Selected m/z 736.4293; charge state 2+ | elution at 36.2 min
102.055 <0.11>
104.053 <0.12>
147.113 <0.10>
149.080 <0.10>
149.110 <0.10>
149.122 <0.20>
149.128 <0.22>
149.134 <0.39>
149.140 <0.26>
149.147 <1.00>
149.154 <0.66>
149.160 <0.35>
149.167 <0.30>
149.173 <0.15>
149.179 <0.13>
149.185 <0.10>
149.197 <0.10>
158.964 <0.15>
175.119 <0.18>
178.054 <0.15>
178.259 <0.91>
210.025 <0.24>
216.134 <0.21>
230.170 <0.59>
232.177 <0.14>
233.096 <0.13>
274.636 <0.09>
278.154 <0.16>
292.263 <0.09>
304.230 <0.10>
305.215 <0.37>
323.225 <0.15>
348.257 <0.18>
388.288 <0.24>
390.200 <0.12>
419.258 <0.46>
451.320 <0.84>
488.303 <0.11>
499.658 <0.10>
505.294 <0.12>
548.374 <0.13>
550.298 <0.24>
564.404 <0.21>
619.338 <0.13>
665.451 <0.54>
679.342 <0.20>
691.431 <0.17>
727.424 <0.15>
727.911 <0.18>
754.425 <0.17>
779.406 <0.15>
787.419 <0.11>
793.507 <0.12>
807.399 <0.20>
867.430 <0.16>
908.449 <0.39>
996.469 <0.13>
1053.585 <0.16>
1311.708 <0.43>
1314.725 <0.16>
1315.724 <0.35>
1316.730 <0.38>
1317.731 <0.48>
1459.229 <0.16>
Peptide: (tmtpro)-NMEQTIK(tmtpro) (prob. 99%)
Theoretical neutral mass: 1470.8361 Da; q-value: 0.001; Measured neutral mass: 1470.844 Da; Order taken from the database: none
Marked peaks: 102.055 [immonium E], 104.053 [immonium M], 305.215 [tag ion], 419.258 [b1], 451.320 [y1], 550.298 [b2], 564.404 [y2], 665.451 [y3], 679.342 [b3], 727.424 [parent-H2O++], 727.911 [parent-NH3++], 779.406 [a4], 793.507 [y4], 807.399 [b4], 908.449 [b5], 1053.585 [y6]

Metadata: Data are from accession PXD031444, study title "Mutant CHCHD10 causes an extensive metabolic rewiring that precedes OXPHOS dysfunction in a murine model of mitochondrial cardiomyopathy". Sample from Mus musculus. Conditions of this sample: material: heart. enzyme=trypsin. Which instrument and fragmentation? Orbitrap Fusion Lumos and HCD.